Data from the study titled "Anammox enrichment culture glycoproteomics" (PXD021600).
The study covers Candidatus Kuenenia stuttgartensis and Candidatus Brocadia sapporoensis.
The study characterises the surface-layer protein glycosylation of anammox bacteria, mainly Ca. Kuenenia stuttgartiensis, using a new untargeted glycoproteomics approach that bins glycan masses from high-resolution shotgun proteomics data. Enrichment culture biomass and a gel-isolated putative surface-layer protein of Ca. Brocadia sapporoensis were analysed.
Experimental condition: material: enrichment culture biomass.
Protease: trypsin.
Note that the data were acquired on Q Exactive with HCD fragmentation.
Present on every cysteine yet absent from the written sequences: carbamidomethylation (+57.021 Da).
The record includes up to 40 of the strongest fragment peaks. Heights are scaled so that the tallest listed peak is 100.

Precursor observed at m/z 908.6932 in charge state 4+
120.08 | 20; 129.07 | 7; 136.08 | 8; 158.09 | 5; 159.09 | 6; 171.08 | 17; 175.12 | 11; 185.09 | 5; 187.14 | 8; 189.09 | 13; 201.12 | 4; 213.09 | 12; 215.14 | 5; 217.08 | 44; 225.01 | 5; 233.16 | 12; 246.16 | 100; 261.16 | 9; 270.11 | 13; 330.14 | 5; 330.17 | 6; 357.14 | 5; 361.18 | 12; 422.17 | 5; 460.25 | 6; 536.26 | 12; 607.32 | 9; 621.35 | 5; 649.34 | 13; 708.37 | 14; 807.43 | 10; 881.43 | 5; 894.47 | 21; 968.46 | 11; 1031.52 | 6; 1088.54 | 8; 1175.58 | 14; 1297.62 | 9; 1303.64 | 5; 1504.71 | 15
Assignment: TDLPGPFHITMSPDGSTLFISNQSGHSVTFVDAR
Assignment confidence: fairly confident, 90%
Chemical formula: C160H243N43O52S
Calculated monoisotopic mass: 3630.7413 Da
Matched intensity: 86%
Cleavages seen: 16 of 33
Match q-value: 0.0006
Stretches of unproven order: T1-D2, P4-S12, P13-I20, S21-N22
Peak assignments: 120.08 imm F, 158.09 y1-NH3, 175.12 y1, 185.09 internal SP, 187.14 internal IT-CO, 189.09 a2, 201.12 internal IS, 213.09 internal PD, 215.14 internal IT, 217.08 b2, 233.16 internal LF-CO, 246.16 y2, 261.16 internal LF, 270.11 internal PDG, 330.14 internal SNQ, 330.17 b3, 357.14 internal SPDG, 361.18 y3, 460.25 y4, 536.26 y10-NH3 2+, 607.32 y5, 649.34 internal PGPFHI, 708.37 y6, 807.43 y7, 894.47 y8, 1031.52 y9, 1088.54 y10, 1175.58 y11, 1297.62 b12, 1303.64 y12, 1504.71 y14